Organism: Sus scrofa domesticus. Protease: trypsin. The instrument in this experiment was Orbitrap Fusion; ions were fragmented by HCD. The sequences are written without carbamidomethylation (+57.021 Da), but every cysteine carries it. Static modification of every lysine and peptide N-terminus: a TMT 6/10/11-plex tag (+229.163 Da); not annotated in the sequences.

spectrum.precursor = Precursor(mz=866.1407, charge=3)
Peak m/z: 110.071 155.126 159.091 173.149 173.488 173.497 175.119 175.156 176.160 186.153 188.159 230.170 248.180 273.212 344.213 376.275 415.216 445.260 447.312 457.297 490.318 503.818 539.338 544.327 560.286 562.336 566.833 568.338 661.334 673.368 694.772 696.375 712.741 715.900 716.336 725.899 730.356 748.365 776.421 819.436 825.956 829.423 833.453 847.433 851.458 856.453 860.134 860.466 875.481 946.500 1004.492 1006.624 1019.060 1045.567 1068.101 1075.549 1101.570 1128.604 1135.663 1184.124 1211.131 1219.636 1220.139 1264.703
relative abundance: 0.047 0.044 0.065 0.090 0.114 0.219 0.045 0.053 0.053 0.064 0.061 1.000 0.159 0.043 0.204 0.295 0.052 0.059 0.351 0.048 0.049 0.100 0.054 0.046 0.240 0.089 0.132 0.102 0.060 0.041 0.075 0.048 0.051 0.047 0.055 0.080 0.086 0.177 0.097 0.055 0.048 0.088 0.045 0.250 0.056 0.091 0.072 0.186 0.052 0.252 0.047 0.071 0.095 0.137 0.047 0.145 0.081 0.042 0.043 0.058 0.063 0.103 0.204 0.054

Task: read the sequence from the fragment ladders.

With a charge of 3+, the precursor at m/z 866.1407 amounts to 2595.400 Da as a neutral molecule.

Starting from water plus a proton (19.018), the y series reads from the C-terminus:
y1 376.275: +357.257 = K(+229.16)
y2 447.312: +71.037 = A
y3 562.336: +115.024 = D
y5 1006.624: +444.288 = a gap, perhaps K(+229.16) + S
y6 1135.663: +129.039 = E
y7 1264.703: +129.040 = E
Difference between MH+ and the last y ion: 1331.70 = an open gap

In the b series, reading runs from the N-terminus and begins at a proton (1.007):
b1 344.213: +343.206 = N with the terminal +229.16
b2 445.260: +101.047 = T
b3 560.286: +115.026 = D
b4 661.334: +101.048 = T
b5 748.365: +87.031 = S
b6 847.433: +99.068 = V
b7 946.500: +99.067 = V
b8 1045.567: +99.067 = V

b 1045.567 plus y 1264.703 differs from the neutral mass plus two protons by 287.14 = a gap, perhaps M + R, or T + W

So far the sequence reads NTDTSVVV{287.14}EE{444.288}DAK, with masses in place of the unread parts.

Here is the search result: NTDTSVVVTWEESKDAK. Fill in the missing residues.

287.14 = TW (calculated 287.127)
444.288 = SK[+229.1629] (calculated 444.290)
Whole peptide: calculated 2595.400 Da, measured 2595.400.

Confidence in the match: 99%
Annotation: {"imm. W": 159.09, "whole tag": 230.17, "b1": 344.21, "y1": 376.28, "b2": 445.26, "y2": 447.31, "y5^2+": 503.82, "y3-H2O": 544.33, "b3": 560.29, "y3": 562.34, "y6^2+": 568.34, "b4": 661.33, "y8^2+": 725.90, "b5-H2O": 730.36, "b5": 748.37, "y9^2+": 776.42, "a6": 819.44, "y10^2+": 825.96, "b6-H2O": 829.42, "b6": 847.43, "precursor-H2O^3+": 860.13, "precursor-NH3^3+": 860.47, "y11^2+": 875.48, "b7": 946.50, "y5": 1006.62, "y14^2+": 1019.06, "b8": 1045.57, "b15^2+": 1075.55, "b9-H2O": 1128.60, "y6": 1135.66, "y7": 1264.70}